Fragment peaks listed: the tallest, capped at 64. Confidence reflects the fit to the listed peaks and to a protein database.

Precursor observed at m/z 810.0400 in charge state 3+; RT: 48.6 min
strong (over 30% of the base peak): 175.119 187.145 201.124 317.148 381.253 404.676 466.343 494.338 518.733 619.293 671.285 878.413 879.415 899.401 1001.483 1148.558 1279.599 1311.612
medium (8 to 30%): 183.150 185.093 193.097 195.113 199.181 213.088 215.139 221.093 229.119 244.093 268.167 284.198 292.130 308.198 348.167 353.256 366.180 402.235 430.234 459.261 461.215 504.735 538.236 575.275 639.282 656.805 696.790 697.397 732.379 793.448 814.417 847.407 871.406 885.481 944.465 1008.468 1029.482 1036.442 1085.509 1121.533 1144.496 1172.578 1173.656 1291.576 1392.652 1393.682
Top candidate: N(deam)IHGDTPYHIMFGPDIC(cam)GPGTK [98%]
Molecular formula: C107H158N28O33S2; Precursor mass error: -0.2 ppm; Backbone bonds with an ion: 15 of 21
Fragment ions:
201.124: a2
229.119: b2
348.167: b3-H2O
366.180: b3
402.235: y4
459.261: y5
518.733: b9 2+
538.236: b5
575.275: b10 2+
619.293: y6
639.282: b6
732.379: y7
847.407: y8
871.406: a8
899.401: b8
944.465: y9
1001.483: y10
1008.468: a9
1036.442: b9
1148.558: y11
1279.599: y12

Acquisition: Proteins were cut into peptides with trypsin. Recorded on Orbitrap Fusion Lumos.